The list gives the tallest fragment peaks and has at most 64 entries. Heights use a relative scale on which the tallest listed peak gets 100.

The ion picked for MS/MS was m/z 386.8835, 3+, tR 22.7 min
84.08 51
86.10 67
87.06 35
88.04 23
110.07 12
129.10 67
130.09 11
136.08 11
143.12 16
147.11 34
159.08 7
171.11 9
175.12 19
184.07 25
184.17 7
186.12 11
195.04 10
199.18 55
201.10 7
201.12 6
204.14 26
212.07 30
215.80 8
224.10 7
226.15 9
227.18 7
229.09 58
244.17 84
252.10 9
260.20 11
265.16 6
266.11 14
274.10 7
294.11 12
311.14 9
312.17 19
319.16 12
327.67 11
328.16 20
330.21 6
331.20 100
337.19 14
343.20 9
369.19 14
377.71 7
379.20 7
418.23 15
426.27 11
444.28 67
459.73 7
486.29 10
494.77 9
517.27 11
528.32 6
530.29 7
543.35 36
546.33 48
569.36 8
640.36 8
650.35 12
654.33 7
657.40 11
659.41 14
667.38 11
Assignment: VASDATKPEIK (90%)
Theoretical neutral mass: 1157.6292 Da
Precursor mass error: -0.5 ppm
Bond coverage: 5 of 10
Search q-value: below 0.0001
Measured neutral mass: 1157.629 Da
Marked peaks:
imm K-NH3 84.08
imm L/I 86.10
imm D 88.04
y1-H2O 129.10
y1-NH3 130.09
a2 143.12
y1 147.11
b2 171.11
y2 260.20
y4 486.29
y9++ 494.77
y10++ 530.29

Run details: The digest was prepared with trypsin. Spectra were acquired by HCD fragmentation; the instrument was Q Exactive HF-X.